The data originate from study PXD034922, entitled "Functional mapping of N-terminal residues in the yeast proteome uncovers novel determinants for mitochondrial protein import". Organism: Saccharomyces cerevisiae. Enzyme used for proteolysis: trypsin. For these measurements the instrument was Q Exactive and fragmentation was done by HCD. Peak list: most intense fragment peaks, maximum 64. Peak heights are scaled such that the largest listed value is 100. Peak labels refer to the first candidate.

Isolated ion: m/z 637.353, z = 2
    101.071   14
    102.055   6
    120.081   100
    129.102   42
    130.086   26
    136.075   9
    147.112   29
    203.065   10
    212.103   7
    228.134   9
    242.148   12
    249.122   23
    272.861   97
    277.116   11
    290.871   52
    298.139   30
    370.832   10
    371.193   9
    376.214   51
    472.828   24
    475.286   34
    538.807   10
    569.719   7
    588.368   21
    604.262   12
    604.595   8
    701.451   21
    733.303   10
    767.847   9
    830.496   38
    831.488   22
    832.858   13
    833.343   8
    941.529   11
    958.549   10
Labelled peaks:
147.112,y1 +K
376.214,y3 +TQ
475.286,y4 +V
588.368,y5 +L
701.451,y6 +L
830.496,y7 +E
958.549,y8 +Q
203.065,b2 +DS
129.102,y1-H2O
130.086,y1-NH3
941.529,y8-NH3
298.139,b3-H2O
371.193,internal LQE
101.071,immonium Q
102.055,immonium E
Peptide: DSLQELLVTQK
Match confidence: secure, 99%
Alternatives: none
Mods: none
Molecular formula: C55H96N14O20
Calculated mass: 1272.6925 Da
Matched intensity: 44%
Backbone bonds with an ion: 8 of 10
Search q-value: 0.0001
Organism: Saccharomyces cerevisiae
Order taken from the database: D1-S2, T9-Q10